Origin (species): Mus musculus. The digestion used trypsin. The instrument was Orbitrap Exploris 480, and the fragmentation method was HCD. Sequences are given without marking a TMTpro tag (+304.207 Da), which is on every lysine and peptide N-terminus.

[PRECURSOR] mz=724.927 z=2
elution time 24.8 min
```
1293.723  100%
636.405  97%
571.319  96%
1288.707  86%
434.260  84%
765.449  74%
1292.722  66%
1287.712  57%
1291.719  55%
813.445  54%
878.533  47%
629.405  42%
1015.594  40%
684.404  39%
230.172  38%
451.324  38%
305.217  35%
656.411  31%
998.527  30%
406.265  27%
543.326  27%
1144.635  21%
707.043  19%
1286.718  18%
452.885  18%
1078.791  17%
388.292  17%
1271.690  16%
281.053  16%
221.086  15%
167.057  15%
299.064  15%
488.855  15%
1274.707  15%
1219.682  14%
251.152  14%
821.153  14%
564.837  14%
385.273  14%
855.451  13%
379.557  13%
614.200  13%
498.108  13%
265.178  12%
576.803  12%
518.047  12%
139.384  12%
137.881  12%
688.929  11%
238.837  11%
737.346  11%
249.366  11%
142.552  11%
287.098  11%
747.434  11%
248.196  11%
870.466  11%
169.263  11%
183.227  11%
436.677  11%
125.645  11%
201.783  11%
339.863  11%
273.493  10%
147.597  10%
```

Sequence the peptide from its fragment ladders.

The precursor is at m/z 724.927, its charge is 2+, and its neutral mass is 1447.839 Da.

y series, reading in from the C-terminus, initial value water plus a proton (19.018):
y1 451.324: +432.306 = K(+304.21)
y3 636.405: +185.081 = possibly A + N, or G + Q
y4 765.449: +129.044 = E
y5 878.533: +113.084 = L/I
y6 1015.594: +137.061 = H
MH+ - last y ion: 433.25 = E with the terminal +304.21

b series, N-terminal end first, starting from the mass of a proton (1.007):
b1 434.260: +433.253 = E with the terminal +304.21
b2 571.319: +137.059 = H
b3 684.404: +113.085 = L/I
b4 813.445: +129.041 = E
b5 870.466: +57.021 = G
b6 998.527: +128.061 = Q
What remains between the final b ion and the whole peptide (MH+, less water)? 432.31 = K(+304.21)

The peptide comes out as EHLEGQK, calculated mass 1447.828 Da. The ladders do not distinguish L from I.

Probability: 99%
Peak assignments: y1 at 451.324; y3 at 636.405; y4 at 765.449; y5 at 878.533; y6 at 1015.594; b1 at 434.260; b2 at 571.319; b3 at 684.404; b4 at 813.445; b5 at 870.466; b6 at 998.527; y4-18 at 747.434; a1 at 406.265; a2 at 543.326; a3 at 656.411; internal HL at 251.152; cleaved tag at 305.217